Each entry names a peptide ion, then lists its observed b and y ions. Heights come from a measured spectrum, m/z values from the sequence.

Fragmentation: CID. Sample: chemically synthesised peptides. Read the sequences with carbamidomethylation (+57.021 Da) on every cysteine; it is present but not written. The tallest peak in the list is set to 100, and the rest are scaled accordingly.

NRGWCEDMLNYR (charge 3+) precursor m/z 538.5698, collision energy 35
175.119/4 "y1"
257.630/3 "b4 2+"
271.151/6 "b2"
283.158/9 "y4 2+"
328.173/4 "b3"
338.182/35 "y2"
348.679/14 "y5 2+"
402.166/24 "b6 2+"
406.192/19 "y6 2+"
452.225/95 "y3"
459.680/70 "b7 2+"
470.713/8 "y7 2+"
514.252/24 "b4"
525.200/89 "b8 2+"
550.729/11 "y8 2+"
565.309/100 "y4"
581.742/78 "b9 2+"
638.763/24 "b10 2+"
643.768/7 "y9 2+"
672.279/10 "y10 2+"
674.283/12 "b5"
696.350/33 "y5"
720.295/13 "b11 2+"
750.330/5 "y11 2+"
803.325/9 "b6"
811.377/29 "y6"
918.352/13 "b7"
940.419/11 "y7"
1049.393/9 "b8"
1100.450/1 "y8"
1162.477/1 "b9"

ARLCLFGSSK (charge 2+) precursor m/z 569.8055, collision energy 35
228.146/9 "b2"
234.145/24 "y2"
263.137/1 "y5 2+"
307.676/2 "b5 2+"
321.177/15 "y3"
341.230/6 "b3"
378.198/46 "y4"
381.210/4 "b6 2+"
399.694/1 "y7 2+"
409.721/6 "b7 2+"
453.237/7 "b8 2+"
456.236/5 "y8 2+"
501.260/17 "b4"
525.267/52 "y5"
534.287/7 "y9 2+"
614.344/49 "b5"
638.351/16 "y6"
761.413/100 "b6"
798.381/22 "y7"
818.434/62 "b7"
905.466/88 "b8"
911.466/43 "y8"
992.498/84 "b9"

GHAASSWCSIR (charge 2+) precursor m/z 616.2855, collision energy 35
175.119/2 "y1"
195.088/29 "b2"
256.117/1 "b6 2+"
266.125/28 "b3"
288.203/2 "y2"
337.162/14 "b4"
349.156/1 "b7 2+"
361.176/4 "y5 2+"
375.235/5 "y3"
424.194/16 "b5"
429.172/1 "b8 2+"
448.208/3 "y7 2+"
472.688/1 "b9 2+"
483.727/3 "y8 2+"
511.226/17 "b6"
519.245/4 "y9 2+"
529.230/5 "b10 2+"
535.266/20 "y4"
587.775/10 "y10 2+"
697.305/11 "b7"
721.345/36 "y5"
808.377/30 "y6"
857.336/6 "b8"
895.409/56 "y7"
944.368/4 "b9"
966.446/68 "y8"
1037.483/100 "y9"
1057.452/8 "b10"

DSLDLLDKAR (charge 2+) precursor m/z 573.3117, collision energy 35
175.119/10 "y1"
203.066/7 "b2"
246.156/9 "y2"
301.685/2 "y5 2+"
316.150/8 "b3"
358.227/14 "y6 2+"
374.251/87 "y3"
415.740/24 "y7 2+"
431.177/34 "b4"
472.282/55 "y8 2+"
489.278/57 "y4"
515.798/100 "y9 2+"
544.261/22 "b5"
602.362/73 "y5"
657.345/15 "b6"
715.446/64 "y6"
772.372/19 "b7"
830.473/63 "y7"
900.467/1 "b8"
943.557/8 "y8"
971.504/7 "b9"
1030.589/1 "y9"

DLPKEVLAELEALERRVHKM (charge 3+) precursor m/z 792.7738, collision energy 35
227.637/1 "b4 2+"
229.118/1 "b2"
278.153/1 "y2"
292.158/1 "b5 2+"
326.171/1 "b3"
398.234/1 "b7 2+"
413.745/7 "y6 2+"
415.212/1 "y3"
454.266/3 "b4"
478.266/1 "y7 2+"
498.274/1 "b9 2+"
514.281/1 "y4"
534.808/1 "y8 2+"
570.327/5 "y9 2+"
583.309/2 "b5"
619.337/1 "b11 2+"
634.848/1 "y10 2+"
654.856/1 "b12 2+"
670.382/1 "y5"
682.377/2 "b6"
691.390/9 "y11 2+"
711.398/11 "b13 2+"
755.912/7 "y12 2+"
775.919/1 "b14 2+"
795.461/1 "b7"
826.483/2 "y6"
847.972/28 "y14 2+"
853.970/1 "b15 2+"
866.498/1 "b8"
897.506/38 "y15 2+"
932.020/1 "b16 2+"
955.525/1 "y7"
962.028/100 "y16 2+"
981.555/1 "b17 2+"
995.541/1 "b9"
1026.075/24 "y17 2+"
1050.084/1 "b18 2+"
1068.609/1 "y8"
1074.602/57 "y18 2+"
1108.625/1 "b10"
1139.647/1 "y9"
1237.667/1 "b11"
1268.689/1 "y10"
1308.705/1 "b12"
1381.773/1 "y11"
1421.789/1 "b13"
1550.831/1 "b14"

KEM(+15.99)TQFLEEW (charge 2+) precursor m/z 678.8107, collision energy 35
205.097/24 "y1"
258.145/2 "b2"
334.140/21 "y2"
391.181/2 "b6 2+"
405.180/7 "b3"
447.723/2 "b7 2+"
463.182/17 "y3"
506.228/8 "b4"
512.244/11 "b8 2+"
576.266/29 "y4"
576.766/47 "b9 2+"
634.286/45 "b5"
723.335/41 "y5"
781.355/31 "b6"
851.393/6 "y6"
894.439/77 "b7"
952.441/6 "y7"
1023.482/76 "b8"
1099.476/1 "y8"
1152.524/100 "b9"
1228.519/1 "y9"

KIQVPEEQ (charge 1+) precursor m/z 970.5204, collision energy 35
276.119/1 "y2"
370.245/3 "b3"
405.162/1 "y3"
469.313/100 "b4"
502.214/83 "y4"
566.366/5 "b5"
601.283/30 "y5"
695.409/27 "b6"
729.341/9 "y6"
824.451/90 "b7"
842.425/12 "y7"

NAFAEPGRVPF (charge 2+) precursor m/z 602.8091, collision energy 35
186.087/2 "b2"
263.139/39 "y2"
288.169/1 "y5 2+"
333.156/26 "b3"
336.695/1 "y6 2+"
362.207/8 "y3"
401.216/1 "y7 2+"
404.193/13 "b4"
422.209/1 "b8 2+"
471.743/3 "b9 2+"
510.269/17 "y9 2+"
518.309/2 "y4"
520.270/11 "b10 2+"
533.235/52 "b5"
545.788/2 "y10 2+"
575.330/2 "y5"
630.288/1 "b6"
672.383/100 "y6"
687.310/2 "b7"
801.425/24 "y7"
843.411/9 "b8"
872.462/31 "y8"
942.479/64 "b9"
1019.531/11 "y9"
1039.532/1 "b10"
1090.568/1 "y10"

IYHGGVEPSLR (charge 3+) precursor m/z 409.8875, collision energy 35
144.605/1 "y2 2+"
175.119/4 "y1"
188.121/1 "y3 2+"
207.610/1 "b3 2+"
236.648/55 "y4 2+"
264.632/1 "b5 2+"
277.155/1 "b2"
288.203/4 "y2"
301.169/2 "y5 2+"
314.166/3 "b6 2+"
350.703/1 "y6 2+"
375.235/12 "y3"
378.687/89 "b7 2+"
379.214/89 "y7 2+"
414.214/1 "b3"
427.214/3 "b8 2+"
470.730/1 "b9 2+"
471.235/1 "b4"
472.288/100 "y4"
476.254/1 "y9 2+"
527.272/1 "b10 2+"
528.257/1 "b5"
557.786/3 "y10 2+"
601.330/3 "y5"
627.325/11 "b6"
756.367/21 "b7"
757.420/10 "y7"
814.442/1 "y8"
940.452/1 "b9"

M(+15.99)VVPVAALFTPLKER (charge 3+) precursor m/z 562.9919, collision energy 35
175.119/1 "y1"
247.111/11 "b2"
273.174/1 "y4 2+"
304.162/1 "y2"
321.700/1 "y5 2+"
346.180/23 "b3"
372.224/1 "y6 2+"
432.257/1 "y3"
445.758/1 "y7 2+"
502.300/1 "y8 2+"
537.819/1 "y9 2+"
545.341/6 "y4"
573.338/2 "y10 2+"
613.338/1 "b6"
622.872/2 "y11 2+"
642.393/3 "y5"
671.398/88 "y12 2+"
684.375/1 "b7"
692.407/1 "b13 2+"
720.932/100 "y13 2+"
743.441/2 "y6"
756.928/1 "b14 2+"
770.466/9 "y14 2+"
797.459/1 "b8"
890.509/2 "y7"
944.527/1 "b9"
1003.594/1 "y8"
1045.575/1 "b10"
1074.631/1 "y9"
1145.668/1 "y10"
1244.736/1 "y11"

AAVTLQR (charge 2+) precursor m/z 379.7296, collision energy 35
143.081/21 "b2"
175.119/7 "y1"
242.150/31 "b3"
259.158/1 "y4 2+"
303.178/18 "y2"
308.692/76 "y5 2+"
343.198/17 "b4"
344.211/4 "y6 2+"
416.262/25 "y3"
456.282/12 "b5"
517.309/100 "y4"
584.340/6 "b6"
616.378/77 "y5"
687.415/1 "y6"

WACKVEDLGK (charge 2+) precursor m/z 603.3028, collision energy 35
204.134/14 "y2"
258.124/11 "b2"
281.148/1 "y5 2+"
317.218/87 "y3"
323.163/1 "b5 2+"
394.729/1 "y7 2+"
418.154/17 "b3"
432.245/35 "y4"
445.197/1 "b7 2+"
474.745/66 "y8 2+"
501.739/3 "b8 2+"
510.263/27 "y9 2+"
530.250/4 "b9 2+"
546.249/8 "b4"
561.288/29 "y5"
645.318/13 "b5"
660.356/40 "y6"
774.360/16 "b6"
788.451/31 "y7"
889.387/100 "b7"
948.482/49 "y8"
1002.471/19 "b8"
1019.519/14 "y9"
1059.493/11 "b9"

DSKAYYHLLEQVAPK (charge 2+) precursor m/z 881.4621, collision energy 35
315.203/11 "y3"
331.161/2 "b3"
402.198/9 "b4"
414.271/4 "y4"
433.196/1 "b7 2+"
449.274/1 "y8 2+"
489.738/1 "b8 2+"
517.803/3 "y9 2+"
542.330/16 "y5"
546.280/1 "b9 2+"
565.262/11 "b5"
599.335/2 "y10 2+"
610.801/2 "b10 2+"
671.372/20 "y6"
674.830/5 "b11 2+"
680.867/1 "y11 2+"
716.385/23 "y12 2+"
724.364/9 "b12 2+"
728.325/16 "b6"
759.883/10 "b13 2+"
780.433/26 "y13 2+"
784.456/35 "y7"
808.409/4 "b14 2+"
823.949/100 "y14 2+"
865.384/23 "b7"
897.540/28 "y8"
978.468/25 "b8"
1034.599/71 "y9"
1091.552/20 "b9"
1197.663/62 "y10"
1220.595/26 "b10"
1348.653/9 "b11"
1360.726/36 "y11"
1431.763/20 "y12"
1447.722/33 "b12"
1518.759/77 "b13"
1615.812/1 "b14"